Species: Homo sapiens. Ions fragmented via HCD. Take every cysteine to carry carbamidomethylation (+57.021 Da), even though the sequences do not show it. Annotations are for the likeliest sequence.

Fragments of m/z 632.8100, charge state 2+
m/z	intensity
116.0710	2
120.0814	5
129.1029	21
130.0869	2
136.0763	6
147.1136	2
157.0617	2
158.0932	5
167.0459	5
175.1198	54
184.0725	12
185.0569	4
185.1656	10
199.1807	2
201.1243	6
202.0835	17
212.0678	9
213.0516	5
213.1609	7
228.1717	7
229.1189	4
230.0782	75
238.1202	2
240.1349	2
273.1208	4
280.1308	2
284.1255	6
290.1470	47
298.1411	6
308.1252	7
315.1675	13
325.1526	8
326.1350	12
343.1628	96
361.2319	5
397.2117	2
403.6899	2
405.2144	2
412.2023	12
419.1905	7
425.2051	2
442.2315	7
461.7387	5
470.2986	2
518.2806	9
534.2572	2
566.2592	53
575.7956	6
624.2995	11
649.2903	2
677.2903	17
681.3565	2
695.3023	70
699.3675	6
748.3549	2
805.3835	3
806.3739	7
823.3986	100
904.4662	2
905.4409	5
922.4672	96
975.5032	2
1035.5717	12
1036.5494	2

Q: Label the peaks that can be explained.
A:
| m/z | ion |
|---|---|
| 120.0814 | imm F |
| 158.0932 | y1-NH3+ |
| 175.1198 | y1+ |
| 185.1656 | internal IV-CO |
| 201.1243 | internal DI-CO |
| 202.0835 | a2+ |
| 212.0678 | b2-H2O+ |
| 213.0516 | b2-NH3+ |
| 213.1609 | internal IV |
| 228.1717 | internal VK |
| 229.1189 | internal DI |
| 230.0782 | b2+ |
| 273.1208 | y2-NH3+ |
| 290.1470 | y2+ |
| 315.1675 | a3+ |
| 325.1526 | b3-H2O+ |
| 326.1350 | b3-NH3+ |
| 343.1628 | b3+ |
| 403.6899 | y6-NH3++ |
| 405.2144 | internal KEF |
| 412.2023 | y6++ |
| 419.1905 | y3+ |
| 425.2051 | b4-NH3+ |
| 442.2315 | b4+ |
| 461.7387 | y7++ |
| 470.2986 | internal IVKE |
| 518.2806 | y8++ |
| 534.2572 | internal KEFE |
| 566.2592 | y4+ |
| 575.7956 | y9++ |
| 624.2995 | prec-NH3++ |
| 677.2903 | y5-H2O+ |
| 681.3565 | b6-H2O+ |
| 695.3023 | y5+ |
| 699.3675 | b6+ |
| 805.3835 | y6-H2O+ |
| 806.3739 | y6-NH3+ |
| 823.3986 | y6+ |
| 905.4409 | y7-NH3+ |
| 922.4672 | y7+ |

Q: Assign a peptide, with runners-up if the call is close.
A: NDIVKEFEDR, very likely, 90%

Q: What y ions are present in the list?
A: y1, y2, y3, y4, y5, y6, y7, y8 and y9.

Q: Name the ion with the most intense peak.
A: That's y6+ at m/z 823.3986, in other words the last 6 residues (KEFEDR), charge 1+.

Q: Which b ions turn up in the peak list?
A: b2, b3, b4 and b6.